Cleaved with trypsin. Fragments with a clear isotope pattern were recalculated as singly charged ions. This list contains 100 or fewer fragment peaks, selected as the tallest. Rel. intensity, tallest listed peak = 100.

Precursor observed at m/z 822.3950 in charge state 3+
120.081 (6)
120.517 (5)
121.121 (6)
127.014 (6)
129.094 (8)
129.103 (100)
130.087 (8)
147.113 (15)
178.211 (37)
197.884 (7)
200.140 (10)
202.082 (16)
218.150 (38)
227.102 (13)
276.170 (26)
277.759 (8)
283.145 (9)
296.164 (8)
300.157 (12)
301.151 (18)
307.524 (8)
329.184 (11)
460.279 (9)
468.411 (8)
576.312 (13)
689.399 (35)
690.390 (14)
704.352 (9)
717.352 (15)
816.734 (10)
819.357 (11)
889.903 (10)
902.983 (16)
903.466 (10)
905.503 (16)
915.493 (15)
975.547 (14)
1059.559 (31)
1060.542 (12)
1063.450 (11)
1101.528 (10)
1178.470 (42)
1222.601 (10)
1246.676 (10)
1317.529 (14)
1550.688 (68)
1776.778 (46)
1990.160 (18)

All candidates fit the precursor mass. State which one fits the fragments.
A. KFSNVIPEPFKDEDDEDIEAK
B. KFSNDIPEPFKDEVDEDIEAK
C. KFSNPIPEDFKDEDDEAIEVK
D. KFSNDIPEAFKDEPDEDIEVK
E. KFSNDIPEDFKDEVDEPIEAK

KFSNVIPEPFKDEDDEDIEAK, candidate A. For the b and y ions, the match counts are 12 for A, 6 for B, 3 for C, 2 for D and 4 for E.

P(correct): 0.99
Annotation: 120.081 is immonium F, 129.103 is y1-H2O, 130.087 is y1-NH3, 147.113 is y1, 200.140 is y2-H2O, 202.082 is int. SN, 218.150 is y2, 227.102 is int. PE, 276.170 is b2, 301.151 is int. SNV, 329.184 is y3-H2O, 460.279 is y4, 576.312 is b5, 689.399 is b6, 704.352 is y6, 915.493 is b8, 1063.450 is y9, 1178.470 is y10, 1550.688 is y13, 1776.778 is y15